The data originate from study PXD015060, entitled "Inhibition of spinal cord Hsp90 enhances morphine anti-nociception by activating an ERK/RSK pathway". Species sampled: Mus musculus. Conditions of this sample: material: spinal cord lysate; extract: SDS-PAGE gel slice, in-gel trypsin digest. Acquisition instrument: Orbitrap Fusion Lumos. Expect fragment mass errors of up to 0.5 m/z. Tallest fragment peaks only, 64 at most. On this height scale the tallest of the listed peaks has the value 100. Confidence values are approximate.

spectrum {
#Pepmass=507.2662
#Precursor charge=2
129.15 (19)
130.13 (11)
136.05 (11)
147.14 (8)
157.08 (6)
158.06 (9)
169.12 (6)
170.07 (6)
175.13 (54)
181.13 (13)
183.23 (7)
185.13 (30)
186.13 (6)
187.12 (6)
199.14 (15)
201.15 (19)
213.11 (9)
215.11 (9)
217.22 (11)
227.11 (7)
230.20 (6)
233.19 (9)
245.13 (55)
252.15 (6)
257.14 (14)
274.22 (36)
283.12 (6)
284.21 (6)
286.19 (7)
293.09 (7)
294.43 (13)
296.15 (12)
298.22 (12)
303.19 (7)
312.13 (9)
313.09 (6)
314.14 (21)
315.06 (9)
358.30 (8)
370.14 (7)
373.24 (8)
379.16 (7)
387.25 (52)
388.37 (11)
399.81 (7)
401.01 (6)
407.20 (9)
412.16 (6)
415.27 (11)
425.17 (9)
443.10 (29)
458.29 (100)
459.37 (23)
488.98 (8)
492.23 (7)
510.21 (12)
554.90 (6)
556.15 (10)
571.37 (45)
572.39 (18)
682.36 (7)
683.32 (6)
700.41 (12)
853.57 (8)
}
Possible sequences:
1. (-nh3)-QSDELALVR - very strong
Mass error: -1.1 ppm | Explained intensity: 54% | Cleavages seen: 7 of 8 | Protein: Ribosome-binding protein 1 (Rrbp1, Q99PL5) | Protein positions: 1446-1454 | Species: Mus musculus | Observed mass: 1012.518 Da | Order taken from the database: Q1-S2
Interpreted peaks:
* 458.29 = y_4
* 175.13 = y_1
* 387.25 = y_3
* 571.37 = y_5
* 274.22 = y_2
* 443.10 = b_4
* 459.37 = y_4+i
* 314.14 = b_3
* 572.39 = y_5+i
* 199.14 = b_2
* 257.14 = y_2-NH3
* 181.13 = b_2-H2O
* 700.41 = y_6
* 296.15 = b_3-H2O
* 388.37 = y_3+i
* 556.15 = b_5
* 425.17 = b_4-H2O
* 158.06 = y_1-NH3
* 370.14 = y_3-NH3
* 682.36 = y_6-H2O
* 157.08 = y_1-H2O